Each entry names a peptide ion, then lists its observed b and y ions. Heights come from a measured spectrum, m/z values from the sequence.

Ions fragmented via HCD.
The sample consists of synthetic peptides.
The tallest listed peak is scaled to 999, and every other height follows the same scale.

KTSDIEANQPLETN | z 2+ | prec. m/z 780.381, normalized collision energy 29
133.061: 527 (y1)
230.150: 37 (b2)
234.108: 945 (y2)
317.182: 28 (b3)
363.151: 169 (y3)
373.190: 12 (b7++)
430.211: 88 (b8++)
432.209: 111 (b4)
476.235: 27 (y4)
494.241: 294 (b9++)
542.767: 220 (b10++)
545.293: 230 (b5)
573.288: 944 (y5)
599.309: 66 (b11++)
663.830: 52 (b12++)
674.336: 271 (b6)
701.346: 60 (y6)
714.354: 70 (b13++)
745.373: 210 (b7)
815.389: 23 (y7)
859.416: 193 (b8)
886.427: 19 (y8)
987.474: 999 (b9)
1015.469: 14 (y9)
1084.527: 60 (b10)
1197.611: 257 (b11)
1326.654: 224 (b12)

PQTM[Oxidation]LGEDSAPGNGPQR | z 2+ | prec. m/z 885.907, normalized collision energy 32
175.119: 64 (y1)
226.119: 438 (b2)
327.166: 223 (b3)
400.230: 62 (y3)
457.252: 139 (y4)
474.202: 185 (b4)
571.295: 18 (y5)
587.286: 174 (b5)
628.316: 56 (y6)
644.307: 13 (b6)
725.369: 999 (y7)
773.350: 100 (b7)
773.352: 100 (y15++)
796.406: 177 (y8)
883.438: 404 (y9)
888.377: 113 (b8)
975.409: 15 (b9)
998.465: 288 (y10)
1046.446: 100 (b10)
1127.508: 139 (y11)
1184.529: 666 (y12)
1297.613: 240 (y13)
1444.649: 65 (y14)
1545.696: 126 (y15)

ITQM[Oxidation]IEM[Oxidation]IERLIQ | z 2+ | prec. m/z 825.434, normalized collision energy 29
147.076: 337 (y1)
215.139: 76 (b2)
260.160: 181 (y2)
343.198: 86 (b3)
373.245: 18 (y3)
490.233: 268 (b4)
529.346: 166 (y4)
603.317: 78 (b5)
639.315: 999 (b10++)
658.388: 174 (y5)
695.857: 264 (b11++)
718.368: 56 (y11++)
732.360: 34 (b6)
752.399: 36 (b12++)
768.892: 16 (y12++)
771.472: 121 (y6)
879.395: 37 (b7)
918.508: 139 (y7)
992.479: 31 (b8)
1047.550: 340 (y8)
1121.522: 28 (b9)
1160.634: 200 (y9)
1277.623: 64 (b10)
1307.670: 133 (y10)
1390.707: 126 (b11)
1435.728: 38 (y11)
1503.791: 99 (b12)
1536.776: 10 (y12)

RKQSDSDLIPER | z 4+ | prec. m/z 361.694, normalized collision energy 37
175.119: 844 (y1)
304.162: 163 (y2)
401.214: 999 (y3)
409.194: 181 (b7++)
615.321: 198 (b5)
702.353: 60 (b6)
817.380: 455 (b7)

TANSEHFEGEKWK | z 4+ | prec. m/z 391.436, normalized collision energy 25
147.113: 259 (y1)
173.092: 511 (b2)
324.179: 189 (y5++)
333.192: 170 (y2)
354.179: 47 (y8+++)
426.203: 252 (y10+++)
461.287: 95 (y3)
462.235: 122 (y7++)
464.218: 511 (y11+++)
487.897: 529 (y12+++)
530.764: 368 (y8++)
595.285: 194 (y9++)
638.801: 999 (y10++)
647.351: 152 (y5)
695.823: 593 (y11++)
776.394: 91 (y6)
923.462: 118 (y7)

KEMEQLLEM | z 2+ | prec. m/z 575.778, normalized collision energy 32
150.058: 815 (y1)
258.145: 63 (b2)
279.101: 132 (y2)
323.647: 105 (b5++)
380.189: 29 (b6++)
389.185: 52 (b3)
392.185: 34 (y3)
518.228: 122 (b4)
646.286: 515 (b5)
759.371: 999 (b6)
872.455: 474 (b7)
1001.497: 180 (b8)

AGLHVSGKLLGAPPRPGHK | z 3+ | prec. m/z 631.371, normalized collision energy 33
147.113: 310 (y1)
375.716: 70 (b8++)
379.209: 195 (b4)
394.730: 317 (y7++)
432.259: 174 (b9++)
478.277: 267 (b5)
565.309: 89 (b6)
691.400: 220 (y6)
707.917: 107 (y14++)
750.426: 185 (b8)
757.452: 125 (y15++)
788.453: 999 (y7)
825.981: 86 (y16++)
859.490: 185 (y8)
863.510: 118 (b9)
916.511: 655 (y9)
1029.595: 225 (y10)

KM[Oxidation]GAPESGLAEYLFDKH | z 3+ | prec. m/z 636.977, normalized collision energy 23
156.077: 999 (y1)
276.138: 60 (b2)
284.172: 206 (y2)
330.179: 46 (y5++)
387.676: 51 (b8++)
399.199: 107 (y3)
404.196: 162 (b4)
411.711: 216 (y6++)
444.218: 244 (b9++)
476.232: 163 (y7++)
479.737: 238 (b10++)
511.751: 260 (y8++)
544.258: 281 (b11++)
546.267: 322 (y4)
568.293: 90 (y9++)
596.803: 103 (y10++)
625.790: 258 (b12++)
640.320: 119 (y11++)
659.351: 275 (y5)
682.332: 119 (b13++)
753.367: 224 (y13++)
774.345: 330 (b8)
813.379: 138 (b15++)
817.396: 291 (y15++)
822.414: 370 (y6)
887.429: 251 (b9)
890.914: 525 (y16++)
951.457: 230 (y7)
958.466: 116 (b10)
1022.494: 195 (y8)
1087.509: 167 (b11)

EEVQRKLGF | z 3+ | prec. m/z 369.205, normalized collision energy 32
166.086: 999 (y1)
223.108: 475 (y2)
310.698: 193 (y5++)
374.727: 656 (y6++)
424.261: 918 (y7++)
464.287: 136 (y4)
488.782: 123 (y8++)
620.388: 229 (y5)
748.446: 454 (y6)

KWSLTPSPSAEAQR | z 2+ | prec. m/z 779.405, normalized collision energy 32
175.119: 33 (y1)
303.178: 8 (y2)
315.182: 58 (b2)
374.215: 49 (y3)
379.693: 7 (y7++)
402.214: 26 (b3)
471.736: 7 (y9++)
503.257: 16 (y4)
515.298: 38 (b4)
522.259: 4 (y10++)
616.345: 83 (b5)
661.326: 6 (y6)
715.357: 6 (y13++)
758.379: 87 (y7)
800.430: 9 (b7)
845.411: 54 (y8)
942.464: 999 (y9)
1043.512: 248 (y10)
1156.596: 93 (y11)
1243.628: 298 (y12)
1429.707: 62 (y13)

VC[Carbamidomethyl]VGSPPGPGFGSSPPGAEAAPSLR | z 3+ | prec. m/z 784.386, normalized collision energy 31
175.119: 79 (y1)
260.106: 151 (b2)
272.166: 26 (y5++)
359.175: 46 (b3)
472.288: 121 (y4)
484.762: 170 (y10++)
503.228: 54 (b5)
533.288: 999 (y11++)
543.325: 33 (y5)
600.281: 43 (b6)
614.362: 101 (y6)
697.334: 76 (b7)
743.405: 64 (y7)
754.355: 63 (b8)
814.442: 89 (y8)
871.463: 77 (y9)
876.439: 92 (y19++)
924.966: 369 (y20++)
968.516: 314 (y10)
1065.569: 197 (y11)
1152.601: 64 (y12)
1286.583: 45 (b14)
1296.654: 66 (y14)

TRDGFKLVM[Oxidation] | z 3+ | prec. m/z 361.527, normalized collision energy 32
166.053: 999 (y1)
258.156: 414 (b2)
265.122: 280 (y2)
373.183: 993 (b3)
409.730: 411 (b7++)
430.204: 806 (b4)
459.264: 231 (b8++)
577.273: 633 (b5)
705.368: 516 (b6)

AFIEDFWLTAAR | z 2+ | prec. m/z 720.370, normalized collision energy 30
175.119: 85 (y1)
219.113: 725 (b2)
246.156: 85 (y2)
317.193: 143 (y3)
332.197: 155 (b3)
418.241: 337 (y4)
461.239: 40 (b4)
531.325: 387 (y5)
576.266: 44 (b5)
611.317: 11 (y10++)
717.404: 572 (y6)
723.335: 24 (b6)
864.473: 430 (y7)
909.414: 27 (b7)
979.500: 688 (y8)
1022.498: 10 (b8)
1108.542: 999 (y9)
1221.626: 387 (y10)

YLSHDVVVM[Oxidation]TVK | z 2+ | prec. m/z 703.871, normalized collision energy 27
147.113: 110 (y1)
246.181: 46 (y2)
277.155: 162 (b2)
347.229: 53 (y3)
364.187: 36 (b3)
494.264: 71 (y4)
501.246: 75 (b4)
522.281: 502 (y9++)
530.760: 50 (b9++)
565.797: 999 (y10++)
581.284: 40 (b10++)
593.333: 117 (y5)
616.273: 127 (b5)
622.339: 191 (y11++)
692.401: 126 (y6)
715.341: 128 (b6)
791.470: 142 (y7)
814.409: 131 (b7)
906.496: 316 (y8)
913.478: 116 (b8)
1043.555: 104 (y9)
1060.513: 83 (b9)
1130.587: 259 (y10)
1161.561: 56 (b10)
1260.629: 44 (b11)